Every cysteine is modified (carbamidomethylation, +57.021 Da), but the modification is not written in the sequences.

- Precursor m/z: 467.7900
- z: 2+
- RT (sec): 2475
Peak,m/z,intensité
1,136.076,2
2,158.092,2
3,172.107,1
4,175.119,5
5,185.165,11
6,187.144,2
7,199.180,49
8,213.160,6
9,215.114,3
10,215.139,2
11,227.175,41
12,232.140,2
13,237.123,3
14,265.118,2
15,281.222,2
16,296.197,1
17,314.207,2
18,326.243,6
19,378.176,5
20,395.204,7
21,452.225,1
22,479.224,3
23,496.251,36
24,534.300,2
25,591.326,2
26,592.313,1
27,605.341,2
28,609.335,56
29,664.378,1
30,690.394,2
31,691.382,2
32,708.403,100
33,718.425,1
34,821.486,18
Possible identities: {"ILVITYGR": 0.99}
Modified residues: none | Calculated mass: 933.5648 Da | Precursor error: +0.7 ppm | Share of listed intensity explained: 97% | Bond coverage: 7 of 7 | Source protein: Serine-threonine kinase receptor-associated protein (STRAP, Q9Y3F4) | Residues: 197-204 | Organism: Homo sapiens
Fragment annotation: {"175.119": "y1+", "232.140": "y2+", "395.204": "y3+", "496.251": "y4+", "609.335": "y5+", "708.403": "y6+", "821.486": "y7+", "227.175": "b2+", "326.243": "b3+", "158.092": "y1-NH3+", "215.114": "y2-NH3+", "378.176": "y3-NH3+", "479.224": "y4-NH3+", "591.326": "y5-H2O+", "592.313": "y5-NH3+", "690.394": "y6-H2O+", "691.382": "y6-NH3+", "199.180": "a2+", "185.165": "internal LV-CO", "187.144": "internal IT-CO", "213.160": "internal LV", "215.139": "internal IT", "237.123": "internal TY-CO", "265.118": "internal TY", "296.197": "internal VIT-H2O", "314.207": "internal VIT", "136.076": "imm(Y)"}

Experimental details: The analysed material came from Homo sapiens. Fragmented using HCD.